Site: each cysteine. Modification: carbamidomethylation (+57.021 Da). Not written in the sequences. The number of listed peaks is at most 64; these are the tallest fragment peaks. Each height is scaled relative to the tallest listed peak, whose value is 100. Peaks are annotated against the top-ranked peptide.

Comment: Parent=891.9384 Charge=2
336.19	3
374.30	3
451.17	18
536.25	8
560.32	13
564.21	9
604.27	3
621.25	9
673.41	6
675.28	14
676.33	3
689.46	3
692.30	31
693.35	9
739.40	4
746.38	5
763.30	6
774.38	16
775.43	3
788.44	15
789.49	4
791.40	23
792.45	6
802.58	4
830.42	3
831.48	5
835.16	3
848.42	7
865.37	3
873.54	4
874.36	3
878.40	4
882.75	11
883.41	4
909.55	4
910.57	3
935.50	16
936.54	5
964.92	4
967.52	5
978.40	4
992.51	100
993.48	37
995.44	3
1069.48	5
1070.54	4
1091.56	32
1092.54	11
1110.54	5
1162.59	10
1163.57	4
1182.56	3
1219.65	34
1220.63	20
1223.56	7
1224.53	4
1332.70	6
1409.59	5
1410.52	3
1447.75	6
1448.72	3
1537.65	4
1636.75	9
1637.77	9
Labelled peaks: 336.19 = a3 | 451.17 = b4 | 536.25 = a5 | 564.21 = b5 | 604.27 = y5-17 | 621.25 = y5 | 675.28 = b6-17 | 676.33 = b6-17 13C | 692.30 = b6 | 693.35 = b6 13C | 788.44 = b7-18 | 830.42 = y7-18 | 831.48 = y7-17 | 848.42 = y7 | 882.75 = precursor-18^2+ | 935.50 = b8 | 936.54 = b8 13C | 1091.56 = y9 | 1092.54 = y9 13C | 1162.59 = b10 | 1163.57 = b10 13C | 1219.65 = y10 | 1220.63 = y10 13C | 1332.70 = y11 | 1636.75 = b14 | 1637.77 = b14 13C
Candidate: YSLSLQNELNTQNMK
Reliability: 90%
PTMs: none
Formula: C75H123N21O27S
Mass error: +0.3 ppm
Cleavages seen: 6 of 14
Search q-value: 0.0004
From protein: Uncharacterized protein (CGI_10022268, K1RE61)
Protein positions: 671-685
Organism: Magallana gigas
Order not fixed by the main ion series: Y1-S4, N7-E8, L9-N10, T11-M14

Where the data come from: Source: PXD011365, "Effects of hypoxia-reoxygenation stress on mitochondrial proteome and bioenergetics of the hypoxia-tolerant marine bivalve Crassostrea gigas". Origin (species): Magallana gigas. Sample conditions: material: gill mitochondria; extract: phosphoprotein-enriched mitochondrial proteins. Protease for the digest: trypsin. Fragments were measured at unit resolution, so match them within 0.5 m/z.